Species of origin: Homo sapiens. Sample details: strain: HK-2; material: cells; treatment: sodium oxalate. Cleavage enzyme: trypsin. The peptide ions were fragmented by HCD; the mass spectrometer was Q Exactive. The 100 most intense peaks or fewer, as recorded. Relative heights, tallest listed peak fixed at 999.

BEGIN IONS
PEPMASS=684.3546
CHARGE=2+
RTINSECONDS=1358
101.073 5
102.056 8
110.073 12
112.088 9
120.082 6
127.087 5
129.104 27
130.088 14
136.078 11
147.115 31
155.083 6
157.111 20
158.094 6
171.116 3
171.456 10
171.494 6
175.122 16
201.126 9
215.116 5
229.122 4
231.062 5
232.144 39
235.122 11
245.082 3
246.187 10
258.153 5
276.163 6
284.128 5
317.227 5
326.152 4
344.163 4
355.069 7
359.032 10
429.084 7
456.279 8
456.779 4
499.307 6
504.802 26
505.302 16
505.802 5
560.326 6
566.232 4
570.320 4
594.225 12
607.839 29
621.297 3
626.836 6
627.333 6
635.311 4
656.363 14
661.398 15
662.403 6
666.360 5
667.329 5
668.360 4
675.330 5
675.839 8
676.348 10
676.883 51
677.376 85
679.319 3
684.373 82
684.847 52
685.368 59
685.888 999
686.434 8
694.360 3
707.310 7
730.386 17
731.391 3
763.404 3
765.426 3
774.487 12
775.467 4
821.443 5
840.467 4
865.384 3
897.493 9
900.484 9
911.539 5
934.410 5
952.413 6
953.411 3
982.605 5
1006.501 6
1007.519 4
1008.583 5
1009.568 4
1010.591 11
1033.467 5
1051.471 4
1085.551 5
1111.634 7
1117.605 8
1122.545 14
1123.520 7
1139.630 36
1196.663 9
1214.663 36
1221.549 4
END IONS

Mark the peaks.
102.056 is Imm-E, 110.073 is Imm-H, 129.104 is y1-H2O+, 130.088 is y1-NH3+, 147.115 is y1+, 231.062 is b2+, 246.187 is y2+, 317.227 is y3+, 456.279 is y9++, 456.779 is y9++ isotope, 504.802 is y10++, 505.302 is y10++ isotope, 505.802 is y10++ 2nd isotope, 560.326 is y11-H2O++, 566.232 is a5+, 594.225 is b5+, 626.836 is y12++, 627.333 is y12++ isotope, 661.398 is y7+, 662.403 is y7+ isotope, 675.839 is precursor-NH3++, 707.310 is b6+, 774.487 is y8+, 865.384 is b8+, 911.539 is y9+, 934.410 is b9-H2O+, 952.413 is b9+, 953.411 is b9+ isotope, 1008.583 is y10+, 1033.467 is b10-H2O+, 1051.471 is b10+

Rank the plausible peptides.
DDEPHISASVAVK - 0.99